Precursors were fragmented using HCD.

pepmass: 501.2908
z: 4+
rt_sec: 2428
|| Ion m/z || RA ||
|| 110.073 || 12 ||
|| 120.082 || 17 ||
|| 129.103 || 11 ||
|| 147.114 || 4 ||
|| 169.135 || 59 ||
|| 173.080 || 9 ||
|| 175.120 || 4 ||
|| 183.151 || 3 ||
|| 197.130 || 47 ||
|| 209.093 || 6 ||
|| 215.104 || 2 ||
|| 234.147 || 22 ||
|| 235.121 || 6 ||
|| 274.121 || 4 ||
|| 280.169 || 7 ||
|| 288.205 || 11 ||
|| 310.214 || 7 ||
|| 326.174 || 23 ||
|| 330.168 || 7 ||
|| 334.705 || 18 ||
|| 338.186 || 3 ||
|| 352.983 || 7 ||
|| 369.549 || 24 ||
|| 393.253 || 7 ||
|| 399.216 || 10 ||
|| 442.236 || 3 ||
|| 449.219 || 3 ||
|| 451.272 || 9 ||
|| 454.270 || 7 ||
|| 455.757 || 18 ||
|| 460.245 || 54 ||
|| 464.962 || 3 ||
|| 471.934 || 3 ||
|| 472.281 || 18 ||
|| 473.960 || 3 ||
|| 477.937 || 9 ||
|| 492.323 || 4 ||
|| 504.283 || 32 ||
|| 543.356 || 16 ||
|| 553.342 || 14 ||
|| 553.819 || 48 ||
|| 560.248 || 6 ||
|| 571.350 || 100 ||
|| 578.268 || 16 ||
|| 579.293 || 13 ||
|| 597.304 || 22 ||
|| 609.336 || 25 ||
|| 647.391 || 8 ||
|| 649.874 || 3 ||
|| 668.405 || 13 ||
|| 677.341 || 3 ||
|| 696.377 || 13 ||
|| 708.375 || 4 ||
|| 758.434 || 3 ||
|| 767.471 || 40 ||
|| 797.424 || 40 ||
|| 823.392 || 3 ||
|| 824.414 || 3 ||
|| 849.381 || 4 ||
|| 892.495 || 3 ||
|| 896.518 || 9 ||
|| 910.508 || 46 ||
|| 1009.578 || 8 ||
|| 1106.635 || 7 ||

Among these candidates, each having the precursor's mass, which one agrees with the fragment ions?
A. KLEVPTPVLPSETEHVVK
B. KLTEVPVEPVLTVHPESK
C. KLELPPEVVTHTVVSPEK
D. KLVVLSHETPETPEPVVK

Result: B, KLTEVPVEPVLTVHPESK. For the b and y ions, the match counts are 3 for A, 20 for B, 5 for C and 5 for D.

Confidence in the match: 0.99
Peak identities:
* 110.073 = immonium H
* 129.103 = y1-H2O
* 147.114 = y1
* 169.135 = int. VP-CO
* 197.130 = int. VP
* 234.147 = y2
* 235.121 = int. HP
* 310.214 = int. PVL
* 326.174 = int. EVP
* 330.168 = int. TEV
* 334.705 = b6^2+
* 338.186 = int. TVH
* 369.549 = y10^3+
* 399.216 = y7^2+
* 442.236 = y4-H2O
* 451.272 = int. LTVH
* 454.270 = b4-H2O
* 455.757 = y8^2+
* 460.245 = y4
* 472.281 = b4
* 477.937 = y13^3+
* 543.356 = a5
* 553.342 = b5-H2O
* 553.819 = y10^2+
* 571.350 = b5
* 579.293 = y5-H2O
* 597.304 = y5
* 609.336 = y11-H2O^2+
* 647.391 = int. PVLTVH
* 668.405 = b6
* 696.377 = y6
* 767.471 = b7
* 797.424 = y7
* 892.495 = y8-H2O
* 896.518 = b8
* 910.508 = y8
* 1009.578 = y9
* 1106.635 = y10